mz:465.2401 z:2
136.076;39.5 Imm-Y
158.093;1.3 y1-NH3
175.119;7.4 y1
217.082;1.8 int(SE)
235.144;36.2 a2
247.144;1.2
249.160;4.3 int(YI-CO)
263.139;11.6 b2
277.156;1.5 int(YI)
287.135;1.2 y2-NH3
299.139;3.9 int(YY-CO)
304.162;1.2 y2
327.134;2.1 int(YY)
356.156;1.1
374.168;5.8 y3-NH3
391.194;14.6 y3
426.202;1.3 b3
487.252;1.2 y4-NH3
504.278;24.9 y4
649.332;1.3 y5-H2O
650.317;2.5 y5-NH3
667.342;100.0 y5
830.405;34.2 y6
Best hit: VYYISER (firm)
Modified residues: none; Molecular formula: C43H64N10O13; Monoisotopic mass: 928.4654 Da; Mass error: +0.2 ppm; Matched intensity: 99%; Bonds covered: 6 of 6; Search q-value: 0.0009

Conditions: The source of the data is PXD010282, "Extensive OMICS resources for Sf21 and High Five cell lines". Organisms in this study: Spodoptera frugiperda and Trichoplusia ni. Sample details: strain: High Five; material: cells; extract: tryptic peptides, high pH reversed-phase prefractionated; method: MaxQuant Andromeda peak list, HCD FTMS. Proteins were cut into peptides with trypsin. The software merged each recognised isotope cluster into one peak at charge 1.